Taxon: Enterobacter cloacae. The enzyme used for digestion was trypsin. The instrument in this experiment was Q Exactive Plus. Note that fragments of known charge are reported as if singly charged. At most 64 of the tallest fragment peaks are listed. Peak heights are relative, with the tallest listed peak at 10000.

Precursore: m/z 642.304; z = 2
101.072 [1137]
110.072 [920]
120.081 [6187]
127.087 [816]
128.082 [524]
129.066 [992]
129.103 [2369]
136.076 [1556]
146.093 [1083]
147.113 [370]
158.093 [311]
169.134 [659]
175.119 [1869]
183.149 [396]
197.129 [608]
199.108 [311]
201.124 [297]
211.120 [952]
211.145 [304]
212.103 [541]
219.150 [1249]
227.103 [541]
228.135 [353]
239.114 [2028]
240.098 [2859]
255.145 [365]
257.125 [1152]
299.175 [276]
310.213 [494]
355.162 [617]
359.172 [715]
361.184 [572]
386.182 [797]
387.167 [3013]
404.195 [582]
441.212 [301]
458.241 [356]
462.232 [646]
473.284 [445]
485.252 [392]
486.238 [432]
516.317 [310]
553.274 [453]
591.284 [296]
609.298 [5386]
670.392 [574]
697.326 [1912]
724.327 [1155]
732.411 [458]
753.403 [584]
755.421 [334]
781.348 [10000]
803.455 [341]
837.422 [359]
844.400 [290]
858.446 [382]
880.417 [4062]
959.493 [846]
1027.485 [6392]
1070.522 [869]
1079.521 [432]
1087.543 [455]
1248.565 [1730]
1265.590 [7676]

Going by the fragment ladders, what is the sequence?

From precursor m/z 642.304 and charge 2+, the neutral mass comes to 1282.593 Da.

y series | from C-terminus | start H2O + H+ (19.018):
y1 175.119: +156.101 = R
y ion 361.184: +186.065 = a gap that could be W, or A + D, or E + G
y ion 462.232: +101.048 = T
y ion 609.298: +147.066 = F
y ion 724.327: +115.029 = D
y ion 781.348: +57.021 = G
y ion 880.417: +99.069 = V
y ion 1027.485: +147.068 = F
What remains between the final y ion and the whole peptide (MH+)? 256.12 = a gap consistent with Q + Q

b-ion ladder, read starting at the N-terminus, from a single proton (1.007):
b2 257.125: +256.118 = a gap consistent with Q + Q
b3 404.195: +147.070 = F

That gives [256.118 Da]FVGDFT[186.065 Da]R; these steps do not settle the rest.

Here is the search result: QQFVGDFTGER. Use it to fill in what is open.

256.118 = QQ (calculated 256.117)
186.065 = GE (calculated 186.064)
Its calculated mass is 1282.594 Da, and the precursor gives 1282.593.

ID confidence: 99%
Identified fragments: {"y(1)": 175.119, "y(3)": 361.184, "y(4)": 462.232, "y(5)": 609.298, "y(6)": 724.327, "y(7)": 781.348, "y(8)": 880.417, "y(9)": 1027.485, "b(2)": 257.125, "b(3)": 404.195, "y(1)-17": 158.093, "y(5)-18": 591.284, "b(2)-18": 239.114, "b(2)-17": 240.098, "b(3)-18": 386.182, "b(3)-17": 387.167, "b(4)-18": 485.252, "b(4)-17": 486.238, "a(1)": 101.072, "F immonium": 120.081}